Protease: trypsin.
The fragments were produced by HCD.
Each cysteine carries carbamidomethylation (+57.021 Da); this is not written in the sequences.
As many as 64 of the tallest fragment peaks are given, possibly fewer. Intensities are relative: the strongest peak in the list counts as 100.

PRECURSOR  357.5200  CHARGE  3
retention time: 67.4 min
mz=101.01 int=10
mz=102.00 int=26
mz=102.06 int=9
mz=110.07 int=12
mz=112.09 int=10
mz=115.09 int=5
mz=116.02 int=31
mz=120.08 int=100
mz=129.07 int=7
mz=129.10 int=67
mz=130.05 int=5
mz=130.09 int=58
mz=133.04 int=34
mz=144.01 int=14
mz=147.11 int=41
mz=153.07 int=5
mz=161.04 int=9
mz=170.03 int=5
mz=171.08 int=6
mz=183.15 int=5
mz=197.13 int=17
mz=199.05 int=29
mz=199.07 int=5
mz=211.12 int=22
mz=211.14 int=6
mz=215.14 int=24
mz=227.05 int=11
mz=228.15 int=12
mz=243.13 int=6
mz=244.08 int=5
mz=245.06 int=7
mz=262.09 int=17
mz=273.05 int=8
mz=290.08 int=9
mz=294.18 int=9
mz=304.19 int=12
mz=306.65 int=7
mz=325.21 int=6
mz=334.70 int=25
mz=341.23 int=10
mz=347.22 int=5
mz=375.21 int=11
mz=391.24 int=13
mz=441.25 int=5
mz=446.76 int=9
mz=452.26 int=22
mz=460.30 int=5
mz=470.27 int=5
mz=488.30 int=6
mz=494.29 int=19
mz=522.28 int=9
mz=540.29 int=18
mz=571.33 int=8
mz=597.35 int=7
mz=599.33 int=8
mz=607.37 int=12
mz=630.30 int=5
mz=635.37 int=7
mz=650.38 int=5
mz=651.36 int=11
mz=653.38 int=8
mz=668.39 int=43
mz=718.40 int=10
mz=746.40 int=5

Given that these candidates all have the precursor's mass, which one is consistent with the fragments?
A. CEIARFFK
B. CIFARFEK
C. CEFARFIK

The answer is A.

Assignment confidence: 99%
Peaks accounted for: [(102.06, "immonium E"), (112.09, "immonium R-NH3"), (120.08, "immonium F"), (129.10, "y1-H2O"), (130.09, "y1-NH3"), (133.04, "a1"), (147.11, "y1"), (215.14, "internal EI-CO"), (228.15, "internal AR"), (243.13, "internal EI"), (262.09, "a2"), (290.08, "b2"), (294.18, "y2"), (306.65, "b5-H2O^2"), (334.70, "y5^2"), (341.23, "internal IAR"), (375.21, "internal ARF"), (391.24, "y6^2"), (441.25, "y3"), (446.76, "y7-H2O^2"), (470.27, "internal EIAR"), (488.30, "internal IARF"), (522.28, "internal ARFF"), (597.35, "y4"), (630.30, "b5"), (651.36, "y5-NH3"), (668.39, "y5")]